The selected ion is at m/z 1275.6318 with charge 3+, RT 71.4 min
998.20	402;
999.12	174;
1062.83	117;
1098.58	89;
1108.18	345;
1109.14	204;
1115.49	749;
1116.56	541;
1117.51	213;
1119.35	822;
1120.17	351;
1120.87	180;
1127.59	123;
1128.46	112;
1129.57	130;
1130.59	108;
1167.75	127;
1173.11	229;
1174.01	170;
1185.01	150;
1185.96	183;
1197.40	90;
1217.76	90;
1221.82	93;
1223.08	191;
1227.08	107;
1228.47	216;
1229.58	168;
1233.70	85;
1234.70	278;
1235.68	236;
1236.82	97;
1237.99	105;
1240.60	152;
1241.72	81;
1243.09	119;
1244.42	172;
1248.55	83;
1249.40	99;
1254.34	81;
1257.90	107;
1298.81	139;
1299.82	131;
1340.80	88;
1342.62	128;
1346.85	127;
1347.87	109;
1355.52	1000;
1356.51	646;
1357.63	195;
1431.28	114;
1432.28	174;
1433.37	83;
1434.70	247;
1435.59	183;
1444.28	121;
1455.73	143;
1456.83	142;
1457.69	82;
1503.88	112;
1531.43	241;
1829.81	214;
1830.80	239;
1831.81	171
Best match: DGLGQSSERELTQEVAEPEEAIVQIPQAGGENTITK with an M+1 precursor
Estimated confidence: about even, 40%
Lower-ranked matches: DGLGQSSERELTQEVAEPEEAIVQIPQAGGEN(deam)TITK (less likely, 5%); DGLGQSSERELTQEVAEPEEAIVQIPQ(deam)AGGENTITK (less likely, 5%)
Measured neutral mass: 3823.874 Da (M+1 peak)
Peaks accounted for for the leading candidate: y11 (1115.49); y12 (1228.47); y14 (1455.73); y19++ (998.20); y20++ (1062.83); b17 (1829.81); b22++ (1185.01); b23++ (1234.70); b24++ (1298.81); b25++ (1355.52); b21-H2O++ (1119.35); y11 isotope (1116.56); y12 isotope (1229.58); y14 isotope (1456.83); b17 isotope (1830.80)

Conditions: Digestion of the proteins employed trypsin. Fragmented using CID. Low-resolution MS/MS; allow 0.5 m/z on fragment masses.